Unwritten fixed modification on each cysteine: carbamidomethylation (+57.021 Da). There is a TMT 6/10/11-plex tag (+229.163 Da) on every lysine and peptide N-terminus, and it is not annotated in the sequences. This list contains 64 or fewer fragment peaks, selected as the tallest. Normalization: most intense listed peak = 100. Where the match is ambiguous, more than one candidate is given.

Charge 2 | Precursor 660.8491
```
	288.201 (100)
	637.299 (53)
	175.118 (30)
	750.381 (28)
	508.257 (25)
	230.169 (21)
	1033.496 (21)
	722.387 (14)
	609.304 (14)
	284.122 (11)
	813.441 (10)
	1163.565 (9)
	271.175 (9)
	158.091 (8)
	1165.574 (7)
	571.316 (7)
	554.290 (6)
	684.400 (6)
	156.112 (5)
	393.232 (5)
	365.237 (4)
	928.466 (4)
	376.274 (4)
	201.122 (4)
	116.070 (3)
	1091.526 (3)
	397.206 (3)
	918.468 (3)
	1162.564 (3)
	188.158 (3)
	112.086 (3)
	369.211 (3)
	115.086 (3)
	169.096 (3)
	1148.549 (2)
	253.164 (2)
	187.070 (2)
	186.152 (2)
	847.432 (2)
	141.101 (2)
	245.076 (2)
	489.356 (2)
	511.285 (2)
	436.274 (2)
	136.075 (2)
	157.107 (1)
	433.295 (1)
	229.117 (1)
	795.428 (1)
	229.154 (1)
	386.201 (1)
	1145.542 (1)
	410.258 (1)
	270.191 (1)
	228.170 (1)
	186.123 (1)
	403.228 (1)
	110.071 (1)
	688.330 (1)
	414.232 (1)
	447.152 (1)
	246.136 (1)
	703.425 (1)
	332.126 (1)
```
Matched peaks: 175.118 y1+ +R | 288.201 y2+ +L | 403.228 y3+ +D | 571.316 y5+ +PA | 684.400 y6+ +I | 813.441 y7+ +E | 928.466 y8+ +D | 393.232 b1+ +Y | 508.257 b2+ +D | 637.299 b3+ +E | 750.381 b4+ +I | 847.432 b5+ +P | 918.468 b6+ +A | 1033.496 b7+ +D | 157.107 y1-H2O+ | 158.091 y1-NH3+ | 270.191 y2-H2O+ | 271.175 y2-NH3+ | 386.201 y3-NH3+ | 554.290 y5-NH3+ | 795.428 y7-H2O+ | 365.237 a1+ | 609.304 a3+ | 722.387 a4+ | 141.101 internal-PA-CO | 169.096 internal-PA | 187.070 internal-AD | 201.122 internal-DL-CO | 229.117 internal-DL | 245.076 internal-DE | 284.122 internal-PAD | 397.206 internal-IPAD | 112.086 Imm-R-NH3 | 136.075 Imm-Y | 230.169 whole tag
ID: YDEIPADLR [99%]
Mass error: -6.6 ppm | Share of listed intensity explained: 85% | Bonds covered: 8 of 8 | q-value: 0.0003 | Precursor neutral mass: 1319.684 Da | Order not fixed by the main ion series: none

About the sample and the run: The digesting enzyme was trypsin. Frag. method: HCD.